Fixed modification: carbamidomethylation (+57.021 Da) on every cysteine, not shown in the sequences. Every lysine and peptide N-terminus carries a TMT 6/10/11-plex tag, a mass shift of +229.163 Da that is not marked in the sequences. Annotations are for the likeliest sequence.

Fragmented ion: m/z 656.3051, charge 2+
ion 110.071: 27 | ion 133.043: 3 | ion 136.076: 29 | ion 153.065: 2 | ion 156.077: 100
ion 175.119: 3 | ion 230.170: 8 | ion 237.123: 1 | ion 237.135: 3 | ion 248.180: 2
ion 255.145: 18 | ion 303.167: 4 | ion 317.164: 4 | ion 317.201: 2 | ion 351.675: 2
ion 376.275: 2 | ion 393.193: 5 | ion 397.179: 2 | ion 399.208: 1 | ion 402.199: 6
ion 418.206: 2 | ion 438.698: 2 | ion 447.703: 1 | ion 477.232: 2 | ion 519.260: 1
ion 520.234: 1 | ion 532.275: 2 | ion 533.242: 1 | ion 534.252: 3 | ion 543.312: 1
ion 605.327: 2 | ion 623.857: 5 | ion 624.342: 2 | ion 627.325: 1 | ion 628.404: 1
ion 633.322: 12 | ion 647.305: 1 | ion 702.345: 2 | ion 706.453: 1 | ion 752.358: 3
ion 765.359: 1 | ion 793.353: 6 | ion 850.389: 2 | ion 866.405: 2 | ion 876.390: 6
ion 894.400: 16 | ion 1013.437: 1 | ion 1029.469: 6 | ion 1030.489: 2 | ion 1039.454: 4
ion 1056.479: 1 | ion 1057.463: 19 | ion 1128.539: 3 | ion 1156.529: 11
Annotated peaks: {"156.077": "y1", "255.145": "y2", "418.206": "y3", "519.260": "y4", "317.201": "b1", "477.232": "b2", "534.252": "b3", "633.322": "b4", "793.353": "b5", "894.400": "b6", "1057.463": "b7", "1156.529": "b8", "237.135": "y2-H2O", "876.390": "b6-H2O", "1039.454": "b7-H2O", "605.327": "a4", "765.359": "a5", "866.405": "a6", "1029.469": "a7", "1128.539": "a8", "110.071": "imm. H", "133.043": "imm. C(cam)", "136.076": "imm. Y", "230.170": "intact tag"}
First choice: SCGVCTYVH (firm, 99%)
Molecular formula: C52[13C]4H87N14[15N]O17S2
Theoretical neutral mass: 1310.5950 Da
Precursor mass error: +0.5 ppm
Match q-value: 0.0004
Source protein: Periplasmic [NiFe] hydrogenase large subunit (DQK91_07035, A0A6P1ZIP9)
Location: 67-75
Precursor neutral mass: 1310.596 Da

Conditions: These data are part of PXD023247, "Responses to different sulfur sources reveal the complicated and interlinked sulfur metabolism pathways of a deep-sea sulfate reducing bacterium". Origin (species): Oceanidesulfovibrio marinus. Sample conditions: run type: fraction series; strain: CS1; material: cells. Cleavage enzyme: trypsin. How were the spectra acquired? On Q Exactive Plus, using HCD.